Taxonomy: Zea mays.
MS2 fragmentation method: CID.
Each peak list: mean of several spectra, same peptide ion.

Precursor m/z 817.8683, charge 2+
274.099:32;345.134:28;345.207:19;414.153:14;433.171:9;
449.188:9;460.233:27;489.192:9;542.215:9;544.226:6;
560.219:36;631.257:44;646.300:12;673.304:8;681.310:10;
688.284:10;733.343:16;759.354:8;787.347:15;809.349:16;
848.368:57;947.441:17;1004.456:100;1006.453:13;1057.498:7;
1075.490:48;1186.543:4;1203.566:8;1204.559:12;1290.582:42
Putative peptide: SDAASQAGVDSWDPTK (very high)
Modified residues: none; Molecular formula: C68H103N19O28; Theoretical neutral mass: 1633.7220 Da; Matched intensity: 90%
Labelled peaks: 274.099 -> b3, 345.134 -> b4, 345.207 -> y3, 414.153 -> b5-H2O, 460.233 -> y4, 542.215 -> b6-H2O, 560.219 -> b6, 631.257 -> b7, 646.300 -> y5, 681.310 -> y13(2+), 688.284 -> b8, 733.343 -> y6, 759.354 -> a9, 787.347 -> b9, 809.349 -> prec-NH3(2+), 848.368 -> y7, 947.441 -> y8, 1004.456 -> y9, 1057.498 -> y10-H2O, 1075.490 -> y10, 1186.543 -> y11-NH3, 1203.566 -> y11, 1290.582 -> y12